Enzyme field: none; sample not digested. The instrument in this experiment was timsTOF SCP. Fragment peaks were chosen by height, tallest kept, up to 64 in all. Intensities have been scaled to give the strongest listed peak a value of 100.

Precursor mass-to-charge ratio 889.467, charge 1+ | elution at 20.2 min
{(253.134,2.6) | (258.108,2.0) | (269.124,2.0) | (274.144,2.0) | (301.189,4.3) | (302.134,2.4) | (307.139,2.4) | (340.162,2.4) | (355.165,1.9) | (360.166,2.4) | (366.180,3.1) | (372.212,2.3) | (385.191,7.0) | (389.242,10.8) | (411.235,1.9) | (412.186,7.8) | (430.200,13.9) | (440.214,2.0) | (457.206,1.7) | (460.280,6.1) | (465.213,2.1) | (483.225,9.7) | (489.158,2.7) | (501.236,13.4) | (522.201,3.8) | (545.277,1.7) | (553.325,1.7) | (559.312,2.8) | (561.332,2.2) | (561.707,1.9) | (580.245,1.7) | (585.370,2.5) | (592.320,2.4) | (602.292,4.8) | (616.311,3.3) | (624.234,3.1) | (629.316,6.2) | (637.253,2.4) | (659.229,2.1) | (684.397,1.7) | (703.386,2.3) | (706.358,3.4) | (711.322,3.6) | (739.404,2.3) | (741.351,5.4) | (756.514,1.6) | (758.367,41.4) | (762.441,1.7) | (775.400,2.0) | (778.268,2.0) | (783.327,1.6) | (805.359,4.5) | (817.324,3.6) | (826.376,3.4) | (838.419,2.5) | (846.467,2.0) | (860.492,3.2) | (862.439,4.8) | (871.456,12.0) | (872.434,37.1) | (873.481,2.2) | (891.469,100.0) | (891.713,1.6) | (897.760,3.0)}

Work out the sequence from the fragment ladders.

With a charge of 1+, the precursor at m/z 889.467 amounts to 888.460 Da as a neutral molecule.

We read the y series from the C-terminus, starting from water plus a proton (19.018):
y ion 389.242: +370.224 = residues not identified by this step
y ion 460.280: +71.038 = A
y ion 561.332: +101.052 = T
Mass difference, last y ion to MH+: 328.13 = residues not identified by this step

Stepping through the b ions from the N-terminus, beginning from a proton (1.007):
b ion 258.108: +257.101 = possibly A + W, or E + Q
b ion 430.200: +172.092 = possibly A + T
b ion 501.236: +71.036 = A
b ion 629.316: +128.080 = K
b ion 758.367: +129.051 = E
Gap from the last b ion to MH+ - H2O: 113.09 = L/I

b 258.108 plus y 561.332 differs from the neutral mass plus two protons by 71.03 = A

Combined: {257.101}ATAKEL. These steps give only the mass of each gap. Any L could be I.

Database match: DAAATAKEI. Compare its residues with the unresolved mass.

Gap 257.101 -> DAA (257.101)
Calculated mass 888.455 Da; observed 888.460 Da.

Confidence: 90%
Peak annotations: 258.11 is b_3; 301.19 is int. TAK; 389.24 is y_3; 412.19 is b_5-H2O; 430.20 is b_5; 460.28 is y_4; 483.23 is b_6-H2O; 501.24 is b_6; 561.33 is y_5; 629.32 is b_7; 703.39 is y_7; 741.35 is b_8-NH3; 758.37 is b_8; 871.46 is precursor-H2O; 872.43 is precursor-NH3